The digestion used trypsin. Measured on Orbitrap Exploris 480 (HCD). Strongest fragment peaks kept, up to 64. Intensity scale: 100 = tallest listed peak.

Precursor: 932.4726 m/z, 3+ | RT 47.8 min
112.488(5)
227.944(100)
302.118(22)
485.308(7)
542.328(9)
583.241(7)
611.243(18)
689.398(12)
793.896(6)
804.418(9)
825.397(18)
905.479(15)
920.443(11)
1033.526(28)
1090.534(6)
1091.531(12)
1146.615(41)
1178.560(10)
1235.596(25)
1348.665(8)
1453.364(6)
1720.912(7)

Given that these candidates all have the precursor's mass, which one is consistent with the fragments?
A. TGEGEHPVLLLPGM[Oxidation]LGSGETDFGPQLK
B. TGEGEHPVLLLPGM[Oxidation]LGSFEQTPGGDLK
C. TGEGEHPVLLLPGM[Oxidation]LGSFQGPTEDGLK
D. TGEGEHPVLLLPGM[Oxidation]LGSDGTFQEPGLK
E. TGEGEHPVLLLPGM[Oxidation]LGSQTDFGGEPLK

Candidate A, TGEGEHPVLLLPGM[Oxidation]LGSGETDFGPQLK.

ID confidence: 0.99
Ion assignments: int PGM[Oxidation] 302.118, y4 485.308, y5 542.328, b6 611.243, y6 689.398, y7 804.418, y16++ 825.397, y8 905.479, b9 920.443, b10 1033.526, y10 1091.531, b11 1146.615, y11 1178.560, y12 1235.596, y13 1348.665